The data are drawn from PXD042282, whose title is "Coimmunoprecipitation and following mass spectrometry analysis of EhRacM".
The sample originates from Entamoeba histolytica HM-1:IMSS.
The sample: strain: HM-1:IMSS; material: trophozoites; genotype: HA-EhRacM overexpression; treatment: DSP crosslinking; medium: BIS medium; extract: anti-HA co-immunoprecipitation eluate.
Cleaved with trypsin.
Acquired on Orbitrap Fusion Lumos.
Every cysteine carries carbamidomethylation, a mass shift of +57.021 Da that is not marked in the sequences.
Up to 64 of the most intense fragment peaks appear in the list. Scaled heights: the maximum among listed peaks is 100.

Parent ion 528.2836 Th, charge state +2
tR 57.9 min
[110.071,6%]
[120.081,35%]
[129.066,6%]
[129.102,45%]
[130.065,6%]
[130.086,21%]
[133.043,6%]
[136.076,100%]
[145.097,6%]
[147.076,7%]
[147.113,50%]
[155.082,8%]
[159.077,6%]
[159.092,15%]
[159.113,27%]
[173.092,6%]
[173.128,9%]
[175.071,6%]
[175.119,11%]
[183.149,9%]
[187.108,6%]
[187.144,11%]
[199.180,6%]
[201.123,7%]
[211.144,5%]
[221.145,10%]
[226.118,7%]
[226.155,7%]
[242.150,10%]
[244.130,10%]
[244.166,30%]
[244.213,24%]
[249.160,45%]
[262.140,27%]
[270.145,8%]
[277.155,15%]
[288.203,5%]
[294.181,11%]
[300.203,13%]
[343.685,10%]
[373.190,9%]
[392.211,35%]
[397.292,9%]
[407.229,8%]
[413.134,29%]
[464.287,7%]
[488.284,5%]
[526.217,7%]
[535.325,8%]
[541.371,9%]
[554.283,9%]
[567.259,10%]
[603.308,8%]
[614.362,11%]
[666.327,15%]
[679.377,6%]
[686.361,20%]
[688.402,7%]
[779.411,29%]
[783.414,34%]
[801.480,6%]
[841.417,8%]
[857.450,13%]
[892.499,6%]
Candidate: YLIVCYPK
Reliability: high
Chemical formula: C51H78N10O12S
Calculated monoisotopic mass: 1054.5521 Da
Mass error: +0.5 ppm
Share of listed intensity explained: 41%
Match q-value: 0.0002
From protein: Coatomer alpha subunit, putative (EHI_088090, A0A8U0WPY0)
Position in protein: 364-371
Protein's organism: Entamoeba histolytica
Residues the ladder does not order: none
Ion assignments: y1-H2O at 129.102, y1-NH3 at 130.086, Imm-C(cam) at 133.043, Imm-Y at 136.076, y1 at 147.113, y2-H2O at 226.155, y2 at 244.166, a2 at 249.160, b2 at 277.155, int(IVC) at 373.190, y3 at 407.229, y4 at 567.259, y5 at 666.327, y6 at 779.411, y7 at 892.499